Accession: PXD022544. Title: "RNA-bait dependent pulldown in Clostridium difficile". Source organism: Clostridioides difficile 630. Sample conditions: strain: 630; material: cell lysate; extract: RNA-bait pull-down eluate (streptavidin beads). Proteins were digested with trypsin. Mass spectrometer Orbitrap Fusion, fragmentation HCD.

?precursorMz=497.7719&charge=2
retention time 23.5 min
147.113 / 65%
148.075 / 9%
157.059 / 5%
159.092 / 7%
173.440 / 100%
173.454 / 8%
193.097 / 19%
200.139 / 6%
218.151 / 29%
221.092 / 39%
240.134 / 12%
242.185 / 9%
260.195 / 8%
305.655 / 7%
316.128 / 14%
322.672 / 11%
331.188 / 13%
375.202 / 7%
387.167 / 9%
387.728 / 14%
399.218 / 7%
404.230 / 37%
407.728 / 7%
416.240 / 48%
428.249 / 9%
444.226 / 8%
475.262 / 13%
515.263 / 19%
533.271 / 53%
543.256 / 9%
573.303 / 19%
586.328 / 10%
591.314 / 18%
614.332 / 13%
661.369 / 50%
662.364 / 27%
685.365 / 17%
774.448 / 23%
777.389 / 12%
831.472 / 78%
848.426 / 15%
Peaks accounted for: {"147.11": "y(1)", "159.09": "immonium W", "193.10": "a(2)", "200.14": "y(2)-H2O", "218.15": "y(2)", "221.09": "b(2)", "242.19": "internal LK", "316.13": "internal EW", "322.67": "y(5)-NH3^2+", "331.19": "y(5)^2+", "387.17": "internal EWA", "387.73": "y(6)^2+", "404.23": "y(3)", "407.73": "y(7)-NH3^2+", "416.24": "y(7)^2+", "428.25": "internal GLKE", "444.23": "internal KEW", "515.26": "y(4)-H2O", "533.27": "y(4)", "573.30": "b(5)-H2O", "591.31": "b(5)", "661.37": "y(5)", "774.45": "y(6)", "777.39": "b(6)", "831.47": "y(7)", "848.43": "b(7)"}
Putative peptide: YGLKEWAK (99%)
Theoretical neutral mass: 993.5284 Da
Mass error: +0.9 ppm
Explained intensity: 72%
Measured neutral mass: 993.529 Da
Residues the ladder does not order: none